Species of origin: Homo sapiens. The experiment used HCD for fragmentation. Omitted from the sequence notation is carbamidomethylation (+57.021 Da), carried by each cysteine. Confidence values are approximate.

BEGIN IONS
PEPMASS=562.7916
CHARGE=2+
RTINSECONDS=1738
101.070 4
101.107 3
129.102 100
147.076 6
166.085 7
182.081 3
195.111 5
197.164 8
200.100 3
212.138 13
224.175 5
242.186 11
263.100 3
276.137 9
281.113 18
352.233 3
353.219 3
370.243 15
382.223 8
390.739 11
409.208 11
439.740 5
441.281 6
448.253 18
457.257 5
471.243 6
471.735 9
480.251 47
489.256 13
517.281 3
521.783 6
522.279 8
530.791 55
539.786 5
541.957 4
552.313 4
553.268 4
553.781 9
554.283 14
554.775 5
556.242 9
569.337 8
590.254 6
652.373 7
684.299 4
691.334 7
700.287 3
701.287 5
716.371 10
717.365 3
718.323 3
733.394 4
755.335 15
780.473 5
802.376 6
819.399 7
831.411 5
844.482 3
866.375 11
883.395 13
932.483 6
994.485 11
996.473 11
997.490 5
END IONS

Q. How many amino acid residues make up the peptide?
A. Length: 9 residues.

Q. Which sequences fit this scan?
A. KLQAQM[Oxidation]KDF
Confidence: firm, 99%

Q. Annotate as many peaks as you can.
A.
530.791,prec-CH4SO++
480.251,b8++
281.113,y2
370.243,b3
755.335,y6
554.283,prec-NH3++
212.138,b4-H2O++
883.395,y7
866.375,y7-NH3
996.473,y8
242.186,b2
409.208,y3
716.371,b6
553.781,prec-H2O++
276.137,int. M[Oxidation]K
556.242,y4
471.735,b8-NH3++
569.337,b5
691.334,y6-CH4SO
652.373,b6-CH4SO
166.085,y1
819.399,y7-CH4SO
471.243,b8-H2O++
441.281,b4
932.483,y8-CH4SO
224.175,b2-H2O
780.473,b7-CH4SO
684.299,y5
552.313,b5-NH3
101.070,imm Q
101.107,a1
352.233,b3-H2O
353.219,b3-NH3
263.100,y2-H2O
200.100,int. QA

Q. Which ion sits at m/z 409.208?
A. m/z 409.208 corresponds to y3, i.e. the last 3 residues (KDF), charge 1+.

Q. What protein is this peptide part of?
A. Myosin-11 (MYH11, P35749), residues 1649 to 1657.